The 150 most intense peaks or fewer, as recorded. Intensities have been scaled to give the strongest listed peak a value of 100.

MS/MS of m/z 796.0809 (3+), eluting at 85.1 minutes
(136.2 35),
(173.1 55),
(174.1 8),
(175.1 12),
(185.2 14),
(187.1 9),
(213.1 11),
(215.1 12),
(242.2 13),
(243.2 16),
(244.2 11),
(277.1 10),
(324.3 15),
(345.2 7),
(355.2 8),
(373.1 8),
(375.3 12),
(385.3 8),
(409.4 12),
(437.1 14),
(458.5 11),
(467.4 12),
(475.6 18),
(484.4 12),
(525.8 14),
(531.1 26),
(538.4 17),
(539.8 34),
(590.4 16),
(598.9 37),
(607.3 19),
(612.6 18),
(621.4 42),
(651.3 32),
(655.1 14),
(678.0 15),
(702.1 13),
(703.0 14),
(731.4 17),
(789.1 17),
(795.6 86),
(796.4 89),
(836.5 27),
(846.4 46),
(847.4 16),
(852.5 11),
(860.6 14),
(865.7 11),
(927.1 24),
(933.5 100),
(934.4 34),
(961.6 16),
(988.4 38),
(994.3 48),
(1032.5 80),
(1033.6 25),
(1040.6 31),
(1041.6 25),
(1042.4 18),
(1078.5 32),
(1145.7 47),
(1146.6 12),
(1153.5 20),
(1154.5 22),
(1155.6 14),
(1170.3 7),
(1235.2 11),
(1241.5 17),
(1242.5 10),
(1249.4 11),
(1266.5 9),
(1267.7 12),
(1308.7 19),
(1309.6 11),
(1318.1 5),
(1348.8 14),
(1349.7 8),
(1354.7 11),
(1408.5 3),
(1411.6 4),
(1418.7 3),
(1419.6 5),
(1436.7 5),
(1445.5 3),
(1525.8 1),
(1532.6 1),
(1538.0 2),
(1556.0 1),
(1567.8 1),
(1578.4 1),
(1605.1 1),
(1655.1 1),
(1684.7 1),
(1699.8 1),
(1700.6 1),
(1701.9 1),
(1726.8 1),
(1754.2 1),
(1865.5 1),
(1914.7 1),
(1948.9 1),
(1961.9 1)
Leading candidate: GTIHELGQNQYLVSGEVSVLDK, 99%
Molecular formula: C104H168N28O36 | Mass error: +1.4 ppm | Bond coverage: 11 of 21 | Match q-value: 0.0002 | Protein: DNA topoisomerase 2 (top2b, Q1LUT2) | Taxon: Danio rerio | Observed mass: 2385.221 Da | Stretches of unproven order: G1-L6, G15-E16, V17-V19, L20-K22
Identified fragments: Y immonium (136.2) | b7^2 (355.2) | y3 (375.3) | y9^2 (467.4) | b9^2 (475.6) | b10^2 (539.8) | b11^2 (621.4) | b6 (651.3) | y12^2 (655.1) | b12^2 (678.0) | b8 (836.5) | y8 (846.4) | y8 M+1 (847.4) | y9 (933.5) | y9 M+1 (934.4) | y10 (1032.5) | y10 M+1 (1033.6) | b10 (1078.5) | y11 (1145.7) | y11 M+1 (1146.6) | b11 (1241.5) | b11 M+1 (1242.5) | y12 (1308.7) | y12 M+1 (1309.6) | b12 (1354.7) | y13-H2O (1418.7) | y13-NH3 (1419.6) | y13 (1436.7) | b16 (1726.8)

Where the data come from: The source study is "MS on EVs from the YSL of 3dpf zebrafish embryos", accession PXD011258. The sample material stems from Danio rerio. The sample: material: extracellular vesicles. Digestion enzyme: trypsin. Instrument = LTQ Orbitrap; fragmentation = HCD. Expect fragment mass errors of up to 0.5 m/z.